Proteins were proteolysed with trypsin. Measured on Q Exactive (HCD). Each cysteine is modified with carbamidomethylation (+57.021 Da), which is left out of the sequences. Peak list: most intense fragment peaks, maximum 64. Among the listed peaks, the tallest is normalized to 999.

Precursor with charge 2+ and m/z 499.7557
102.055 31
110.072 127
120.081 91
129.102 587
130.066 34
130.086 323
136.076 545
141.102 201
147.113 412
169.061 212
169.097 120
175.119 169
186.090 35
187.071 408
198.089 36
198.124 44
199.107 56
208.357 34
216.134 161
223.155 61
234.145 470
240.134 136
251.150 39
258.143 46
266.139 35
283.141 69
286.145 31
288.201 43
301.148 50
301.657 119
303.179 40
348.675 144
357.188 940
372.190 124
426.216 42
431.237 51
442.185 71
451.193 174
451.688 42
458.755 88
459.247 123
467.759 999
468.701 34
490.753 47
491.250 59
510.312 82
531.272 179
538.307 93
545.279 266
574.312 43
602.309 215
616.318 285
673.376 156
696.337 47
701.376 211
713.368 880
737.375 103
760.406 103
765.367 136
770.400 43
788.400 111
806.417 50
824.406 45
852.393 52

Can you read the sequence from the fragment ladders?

Taking the precursor at m/z 499.7557 with its charge of 2+, we get a neutral mass of 997.497 Da.

y ions: C-terminus first, starting mass water plus a proton (19.018):
y1 175.119: +156.101 = R
y2 303.179: +128.060 = Q
y3 431.237: +128.058 = Q
y4 545.279: +114.042 = N
y5 616.318: +71.039 = A
y6 713.368: +97.050 = P
Whole peptide (MH+) minus the last y ion: 285.14 = possibly E + R, or V + W

b ions, from the N-terminus, starting at a proton (1.007):
b? 187.071: +186.064 = possibly W, or A + D, or E + G
b? 286.145: +99.074 = V
b? 696.337: +410.192 = an open gap
Last b ion to whole peptide (MH+, less water): 284.16 = possibly Q + R

From these steps alone: {186.064}VPANQQR.

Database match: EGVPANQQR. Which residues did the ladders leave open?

EG accounts for the 186.064 gap (calc. 186.064).
Total: 997.494 Da calculated, 997.497 Da from the precursor.

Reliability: high, 98%
Peak assignments: 357.19 = y6 2+; 713.37 = y6; 187.07 = b2; 616.32 = y5; 545.28 = y4; 169.06 = b2-H2O; 175.12 = y1; 348.68 = y6-NH3 2+; 283.14 = PAN internal; 491.25 = parent-NH3 2+; 431.24 = y3; 696.34 = b7; 490.75 = parent-H2O 2+; 258.14 = a3; 303.18 = y2; 286.15 = b3; 102.06 = a1